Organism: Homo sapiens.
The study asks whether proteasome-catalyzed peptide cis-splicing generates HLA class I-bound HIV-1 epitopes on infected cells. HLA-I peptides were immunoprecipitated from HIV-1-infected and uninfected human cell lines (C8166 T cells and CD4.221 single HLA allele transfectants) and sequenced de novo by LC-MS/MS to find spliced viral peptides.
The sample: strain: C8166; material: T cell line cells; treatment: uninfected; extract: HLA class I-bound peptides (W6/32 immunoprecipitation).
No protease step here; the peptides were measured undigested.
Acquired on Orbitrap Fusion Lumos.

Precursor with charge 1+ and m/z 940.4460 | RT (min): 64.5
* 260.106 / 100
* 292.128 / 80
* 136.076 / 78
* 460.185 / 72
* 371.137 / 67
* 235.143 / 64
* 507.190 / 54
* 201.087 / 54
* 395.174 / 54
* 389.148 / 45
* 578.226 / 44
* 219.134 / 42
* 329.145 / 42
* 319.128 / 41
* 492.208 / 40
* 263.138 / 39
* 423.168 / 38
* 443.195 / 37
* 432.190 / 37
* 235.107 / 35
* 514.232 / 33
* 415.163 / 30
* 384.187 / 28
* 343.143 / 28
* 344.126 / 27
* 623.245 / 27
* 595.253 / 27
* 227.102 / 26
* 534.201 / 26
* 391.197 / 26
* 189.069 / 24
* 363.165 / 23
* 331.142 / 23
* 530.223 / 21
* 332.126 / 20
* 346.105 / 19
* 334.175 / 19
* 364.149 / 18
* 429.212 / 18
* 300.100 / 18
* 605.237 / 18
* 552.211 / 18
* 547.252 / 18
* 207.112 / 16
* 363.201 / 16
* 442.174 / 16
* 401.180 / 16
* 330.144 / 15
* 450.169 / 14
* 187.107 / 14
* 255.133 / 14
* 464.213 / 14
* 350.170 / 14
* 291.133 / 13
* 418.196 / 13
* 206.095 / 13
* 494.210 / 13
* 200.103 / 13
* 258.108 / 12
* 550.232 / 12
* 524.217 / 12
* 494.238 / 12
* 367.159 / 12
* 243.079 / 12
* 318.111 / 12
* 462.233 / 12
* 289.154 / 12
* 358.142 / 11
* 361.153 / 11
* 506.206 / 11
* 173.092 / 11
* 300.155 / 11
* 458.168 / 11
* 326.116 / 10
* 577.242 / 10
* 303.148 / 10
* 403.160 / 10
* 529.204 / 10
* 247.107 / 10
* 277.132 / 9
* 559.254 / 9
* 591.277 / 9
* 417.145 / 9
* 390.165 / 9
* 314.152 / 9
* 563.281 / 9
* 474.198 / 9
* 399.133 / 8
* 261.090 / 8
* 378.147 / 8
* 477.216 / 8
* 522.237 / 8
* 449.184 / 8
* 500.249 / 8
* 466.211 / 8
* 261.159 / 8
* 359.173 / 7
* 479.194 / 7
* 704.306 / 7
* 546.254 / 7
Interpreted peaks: y2 +SL (219.134); b2 +AE (201.087); b3 +M (332.126); b4 +G (389.148); b5 +A (460.185); b6 +Y (623.245); b4-H2O (371.137); b5-H2O (442.174); b6-H2O (605.237); b7-H2O (704.306); a2 (173.092); a4 (361.153); a5 (432.190); a6 (595.253); internal MGA (260.106); internal GAY (292.128); internal EMG-H2O (300.100); internal EMG (318.111); internal AYV (334.175); internal YVS (350.170); internal GAYV (391.197); internal MGAY (423.168); Imm-Y (136.076)
First choice: AEMGAYVSL (0.99)
Mods: none; Formula: C41H65N9O14S; Bonds covered: 6 of 8; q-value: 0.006